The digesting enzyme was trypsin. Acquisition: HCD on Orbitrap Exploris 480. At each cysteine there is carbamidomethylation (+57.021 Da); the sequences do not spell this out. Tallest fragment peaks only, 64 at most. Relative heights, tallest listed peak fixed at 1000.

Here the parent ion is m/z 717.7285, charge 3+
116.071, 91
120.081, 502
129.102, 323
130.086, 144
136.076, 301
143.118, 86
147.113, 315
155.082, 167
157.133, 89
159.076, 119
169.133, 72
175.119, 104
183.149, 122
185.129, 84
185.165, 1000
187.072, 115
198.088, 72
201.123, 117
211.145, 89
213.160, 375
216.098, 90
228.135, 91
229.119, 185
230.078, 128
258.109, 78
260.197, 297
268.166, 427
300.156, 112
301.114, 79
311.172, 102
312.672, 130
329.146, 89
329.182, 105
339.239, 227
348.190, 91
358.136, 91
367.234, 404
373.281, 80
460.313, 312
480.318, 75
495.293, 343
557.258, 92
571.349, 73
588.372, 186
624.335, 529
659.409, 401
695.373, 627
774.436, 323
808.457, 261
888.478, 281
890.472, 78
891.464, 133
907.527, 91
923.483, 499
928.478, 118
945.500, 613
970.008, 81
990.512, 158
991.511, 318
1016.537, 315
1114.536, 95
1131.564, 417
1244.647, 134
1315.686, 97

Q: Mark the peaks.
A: 147.113 y1 +K, 260.197 y2 +L, 373.281 y3 +I, 460.313 y4 +S, 588.372 y5 +Q, 659.409 y6 +A, 774.436 y7 +D, 888.478 y8 +N, 945.500 y9 +G, 1016.537 y10 +A, 1131.564 y11 +D, 1244.647 y12 +L, 1315.686 y13 +A, 970.008 y19²⁺, 213.160 b2 +LV, 367.234 b4 +PG, 480.318 b5 +L, 907.527 b9, 129.102 y1-H2O, 130.086 y1-NH3, 571.349 y5-NH3, 928.478 y9-NH3, 1114.536 y11-NH3, 185.165 a2, 339.239 a4, 155.082 internal PG, 157.133 internal AL-CO, 159.076 internal DA-CO, 185.129 internal AL, 187.072 internal DA, 198.088 internal QS-H2O, 201.123 internal SI, 216.098 internal QS, 228.135 internal VQ, 229.119 internal LD, 230.078 internal ND, 258.109 internal QE, 268.166 internal PGL, 300.156 internal ALD, 301.114 internal NDA, 311.172 internal QSI-H2O, 329.146 internal QEA, 329.182 internal QSI, 358.136 internal DAGN, 495.293 internal PGLVQ, 624.335 internal PGLVQE

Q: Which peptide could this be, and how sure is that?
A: LVPGLVQEALDAGNDAQSILK, probability 0.99

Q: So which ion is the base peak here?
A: It is a2 at m/z 185.165: the first 2 residues (LV), charge 1+, minus CO.

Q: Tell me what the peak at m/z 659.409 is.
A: The identity of the m/z 659.409 peak is y6: the last 6 residues (AQSILK), charge 1+.